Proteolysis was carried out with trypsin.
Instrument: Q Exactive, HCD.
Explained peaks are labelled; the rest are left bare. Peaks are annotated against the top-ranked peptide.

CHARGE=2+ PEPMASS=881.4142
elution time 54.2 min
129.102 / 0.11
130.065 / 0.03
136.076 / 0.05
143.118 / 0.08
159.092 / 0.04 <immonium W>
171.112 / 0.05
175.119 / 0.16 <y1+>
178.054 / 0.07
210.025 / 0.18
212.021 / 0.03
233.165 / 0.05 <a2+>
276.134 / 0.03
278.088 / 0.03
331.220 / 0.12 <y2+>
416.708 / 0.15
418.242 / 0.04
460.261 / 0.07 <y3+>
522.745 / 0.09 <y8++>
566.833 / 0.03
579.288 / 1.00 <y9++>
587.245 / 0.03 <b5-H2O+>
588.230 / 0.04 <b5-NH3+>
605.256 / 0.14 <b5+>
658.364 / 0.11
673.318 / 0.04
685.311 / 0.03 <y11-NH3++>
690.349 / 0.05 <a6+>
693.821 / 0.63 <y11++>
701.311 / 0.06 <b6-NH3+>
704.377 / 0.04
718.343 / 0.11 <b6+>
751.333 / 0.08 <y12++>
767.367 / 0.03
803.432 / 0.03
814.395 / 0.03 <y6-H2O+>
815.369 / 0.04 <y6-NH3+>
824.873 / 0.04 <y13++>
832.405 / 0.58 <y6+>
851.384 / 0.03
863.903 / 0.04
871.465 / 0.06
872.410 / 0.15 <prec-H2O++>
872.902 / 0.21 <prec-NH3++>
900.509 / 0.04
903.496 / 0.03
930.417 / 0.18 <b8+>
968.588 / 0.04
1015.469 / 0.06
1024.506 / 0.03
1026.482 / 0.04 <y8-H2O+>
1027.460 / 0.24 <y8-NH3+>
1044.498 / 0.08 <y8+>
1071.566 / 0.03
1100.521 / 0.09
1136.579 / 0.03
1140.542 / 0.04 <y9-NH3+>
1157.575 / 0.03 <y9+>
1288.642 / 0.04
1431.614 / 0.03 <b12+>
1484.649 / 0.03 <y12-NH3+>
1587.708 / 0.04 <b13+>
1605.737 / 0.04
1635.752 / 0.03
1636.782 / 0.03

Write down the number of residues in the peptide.
Residue count: 14.

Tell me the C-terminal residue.
R (arginine).

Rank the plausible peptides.
LFDNDLPDGWEERR
P(correct): 99%

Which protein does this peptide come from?
E3 ubiquitin-protein ligase SMURF2 (SMURF2, Q9HAU4), residues 154 to 167.